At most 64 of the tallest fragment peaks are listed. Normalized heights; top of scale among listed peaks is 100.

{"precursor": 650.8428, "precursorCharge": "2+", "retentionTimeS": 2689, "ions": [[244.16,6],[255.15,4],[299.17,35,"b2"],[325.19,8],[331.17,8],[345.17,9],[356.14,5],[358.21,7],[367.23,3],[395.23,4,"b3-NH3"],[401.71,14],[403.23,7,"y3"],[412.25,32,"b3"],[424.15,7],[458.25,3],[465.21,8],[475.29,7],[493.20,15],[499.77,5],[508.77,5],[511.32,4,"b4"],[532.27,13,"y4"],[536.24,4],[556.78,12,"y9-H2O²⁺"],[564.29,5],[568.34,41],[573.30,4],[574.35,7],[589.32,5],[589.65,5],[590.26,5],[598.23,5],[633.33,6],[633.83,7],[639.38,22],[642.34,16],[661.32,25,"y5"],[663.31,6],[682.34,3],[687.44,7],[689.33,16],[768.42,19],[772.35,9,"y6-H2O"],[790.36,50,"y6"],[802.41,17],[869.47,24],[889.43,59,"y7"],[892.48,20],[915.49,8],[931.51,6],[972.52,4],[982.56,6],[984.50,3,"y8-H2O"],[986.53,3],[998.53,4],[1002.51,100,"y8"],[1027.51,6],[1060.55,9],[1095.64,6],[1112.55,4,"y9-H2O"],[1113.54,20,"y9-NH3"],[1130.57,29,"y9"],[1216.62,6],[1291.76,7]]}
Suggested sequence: [Carbamidomethyl]-IQLVEEELDR (fair)
Measured neutral mass: 1299.671 Da

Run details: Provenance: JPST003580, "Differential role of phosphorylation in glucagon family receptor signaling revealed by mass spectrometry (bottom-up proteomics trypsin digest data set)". Sample from Homo sapiens. Sample details: strain: FreeStyle 293-F; material: cells; treatment: vehicle (DMSO); time: 10 min. Protease used: trypsin.